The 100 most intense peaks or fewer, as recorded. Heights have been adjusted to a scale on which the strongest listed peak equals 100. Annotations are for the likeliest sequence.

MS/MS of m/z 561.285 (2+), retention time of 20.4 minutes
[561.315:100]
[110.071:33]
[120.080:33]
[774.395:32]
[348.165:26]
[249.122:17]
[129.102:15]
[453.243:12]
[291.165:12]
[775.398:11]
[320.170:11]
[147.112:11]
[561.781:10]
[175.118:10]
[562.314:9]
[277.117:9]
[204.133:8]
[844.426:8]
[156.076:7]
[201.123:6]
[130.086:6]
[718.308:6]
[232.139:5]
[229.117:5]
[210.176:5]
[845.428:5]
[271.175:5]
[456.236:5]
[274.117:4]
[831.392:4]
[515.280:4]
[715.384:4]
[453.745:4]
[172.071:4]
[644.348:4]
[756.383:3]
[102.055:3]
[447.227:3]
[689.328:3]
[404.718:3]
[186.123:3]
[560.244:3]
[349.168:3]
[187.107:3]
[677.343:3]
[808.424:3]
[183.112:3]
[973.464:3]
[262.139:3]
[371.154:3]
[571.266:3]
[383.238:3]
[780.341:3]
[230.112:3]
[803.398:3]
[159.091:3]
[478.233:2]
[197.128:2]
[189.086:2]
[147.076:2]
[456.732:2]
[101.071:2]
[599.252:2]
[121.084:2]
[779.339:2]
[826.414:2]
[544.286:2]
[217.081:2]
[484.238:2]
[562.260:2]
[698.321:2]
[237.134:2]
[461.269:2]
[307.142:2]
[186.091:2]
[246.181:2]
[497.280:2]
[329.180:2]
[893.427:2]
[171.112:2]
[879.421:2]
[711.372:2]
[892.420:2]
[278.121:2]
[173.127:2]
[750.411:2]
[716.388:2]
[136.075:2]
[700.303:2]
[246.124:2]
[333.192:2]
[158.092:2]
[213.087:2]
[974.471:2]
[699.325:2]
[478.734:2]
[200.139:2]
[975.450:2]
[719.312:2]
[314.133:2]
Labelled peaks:
110.071,immonium H
774.395,y8
348.165,b3
129.102,y1-H2O
291.165,y3
775.398,y8 M+1
320.170,a3
147.112,y1
204.133,y2
130.086,y1-NH3
718.308,b7
831.392,b8
756.383,y8-H2O
447.227,y9-H2O²⁺
186.123,y2-H2O
349.168,b3 M+1
187.107,y2-NH3
677.343,y7
183.112,a2
371.154,PDTG internal
571.266,PDTGIS internal
803.398,a8
101.071,immonium Q
484.238,PDTGI internal
461.269,y5
700.303,b7-H2O
975.450,b10
719.312,b7 M+1
314.133,PDT internal
Possible peptides:
* [Gln->pyro-Glu]-QVHPDTGISGK (confidence 0.99)
Chemical formula: C48H76N14O17; Intensity explained: 36%

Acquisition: Organism: Actinia fragacea. Sample details: extract: SDT buffer protein extract, trypsin digest. Proteins were proteolysed with trypsin. Mass spectrometer used: Q Exactive HF.